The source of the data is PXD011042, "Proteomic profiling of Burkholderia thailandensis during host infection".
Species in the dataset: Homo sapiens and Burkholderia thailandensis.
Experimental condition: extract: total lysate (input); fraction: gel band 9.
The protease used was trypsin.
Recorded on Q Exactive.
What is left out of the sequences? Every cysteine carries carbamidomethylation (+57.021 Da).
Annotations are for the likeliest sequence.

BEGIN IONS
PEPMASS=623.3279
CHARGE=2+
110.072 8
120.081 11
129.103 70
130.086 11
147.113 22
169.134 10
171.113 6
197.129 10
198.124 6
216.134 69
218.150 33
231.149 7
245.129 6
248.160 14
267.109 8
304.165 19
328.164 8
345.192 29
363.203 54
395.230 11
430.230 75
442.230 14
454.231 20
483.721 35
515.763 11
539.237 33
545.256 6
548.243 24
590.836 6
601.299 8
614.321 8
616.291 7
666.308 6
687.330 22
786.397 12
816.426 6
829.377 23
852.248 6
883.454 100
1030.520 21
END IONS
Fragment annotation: F immonium = 120.08 | y1-H2O = 129.10 | y1-NH3 = 130.09 | y1 = 147.11 | int PV-CO = 169.13 | int VA = 171.11 | int PV = 197.13 | b2-H2O = 198.12 | b2 = 216.13 | y2 = 218.15 | int FP = 245.13 | b3-H2O = 345.19 | b3 = 363.20 | y4 = 430.23 | y9^2+ = 442.23 | int PVAAD = 454.23 | y10^2+ = 515.76 | y5 = 545.26 | prec-H2O^2+ = 614.32 | y6 = 616.29 | y7 = 687.33 | y8 = 786.40 | b8 = 816.43 | y9 = 883.45 | y10 = 1030.52
Candidates:
1. SKFPVAADPDAK - 99%
Mods: none
Precursor mass error: +0.9 ppm
Explained intensity: 75%
Bond coverage: 9 of 11
Source protein: thioredoxin-dependent peroxiredoxin (C7S16_0059, A0AAW9D2M3)
Protein positions: 113-124
Taxon: Burkholderia thailandensis
Residues the ladder does not order: S1-K2, P9-D10